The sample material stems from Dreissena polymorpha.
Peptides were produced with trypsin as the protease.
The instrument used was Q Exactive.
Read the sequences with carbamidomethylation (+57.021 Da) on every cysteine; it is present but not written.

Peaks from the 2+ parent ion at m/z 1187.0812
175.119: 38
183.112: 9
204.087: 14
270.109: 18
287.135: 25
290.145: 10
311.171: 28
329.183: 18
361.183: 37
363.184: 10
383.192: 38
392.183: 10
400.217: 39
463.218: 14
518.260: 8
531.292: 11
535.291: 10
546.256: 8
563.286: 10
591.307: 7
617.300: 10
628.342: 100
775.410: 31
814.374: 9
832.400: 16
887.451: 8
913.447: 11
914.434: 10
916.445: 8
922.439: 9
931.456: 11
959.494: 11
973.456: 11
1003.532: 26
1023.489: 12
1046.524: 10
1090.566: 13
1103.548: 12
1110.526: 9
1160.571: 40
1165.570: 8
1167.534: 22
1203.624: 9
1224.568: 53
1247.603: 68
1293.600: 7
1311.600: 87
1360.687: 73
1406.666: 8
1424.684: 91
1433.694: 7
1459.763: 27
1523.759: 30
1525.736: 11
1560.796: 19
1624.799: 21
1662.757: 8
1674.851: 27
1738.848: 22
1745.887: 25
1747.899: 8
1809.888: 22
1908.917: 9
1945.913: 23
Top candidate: VTQVPWNDDDLSPETSLISEK
Confidence: strong
Competing matches: n/a
Modified residues: none
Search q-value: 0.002
Source protein: methylenetetrahydrofolate reductase (NADPH) (DPMN_130611, A0A9D4H824)
Location: 447-467
Taxon: Dreissena polymorpha
Precursor neutral mass: 2372.148 Da
Order taken from the database: V1-Q3, P5-W6, N7-D8, P13-I18, S19-K21
Ions assigned:
175.119: 38 <unknown>
183.112: 9 <b2-H2O>
204.087: 14 <unknown>
270.109: 18 <unknown>
287.135: 25 <unknown>
290.145: 10 <unknown>
311.171: 28 <b3-H2O>
329.183: 18 <b3>
361.183: 37 <unknown>
363.184: 10 <y3>
383.192: 38 <unknown>
392.183: 10 <unknown>
400.217: 39 <unknown>
463.218: 14 <unknown>
518.260: 8 <unknown>
531.292: 11 <unknown>
535.291: 10 <unknown>
546.256: 8 <unknown>
563.286: 10 <unknown>
591.307: 7 <unknown>
617.300: 10 <unknown>
628.342: 100 <unknown>
775.410: 31 <unknown>
814.374: 9 <unknown>
832.400: 16 <unknown>
887.451: 8 <unknown>
913.447: 11 <unknown>
914.434: 10 <unknown>
916.445: 8 <unknown>
922.439: 9 <b8-H2O>
931.456: 11 <unknown>
959.494: 11 <unknown>
973.456: 11 <y17++>
1003.532: 26 <y9>
1023.489: 12 <unknown>
1046.524: 10 <unknown>
1090.566: 13 <y10>
1103.548: 12 <unknown>
1110.526: 9 <unknown>
1160.571: 40 <unknown>
1165.570: 8 <unknown>
1167.534: 22 <unknown>
1203.624: 9 <y11>
1224.568: 53 <unknown>
1247.603: 68 <unknown>
1293.600: 7 <unknown>
1311.600: 87 <unknown>
1360.687: 73 <unknown>
1406.666: 8 <unknown>
1424.684: 91 <unknown>
1433.694: 7 <y13>
1459.763: 27 <unknown>
1523.759: 30 <unknown>
1525.736: 11 <unknown>
1560.796: 19 <unknown>
1624.799: 21 <unknown>
1662.757: 8 <y15>
1674.851: 27 <unknown>
1738.848: 22 <unknown>
1745.887: 25 <unknown>
1747.899: 8 <unknown>
1809.888: 22 <unknown>
1908.917: 9 <unknown>
1945.913: 23 <y17>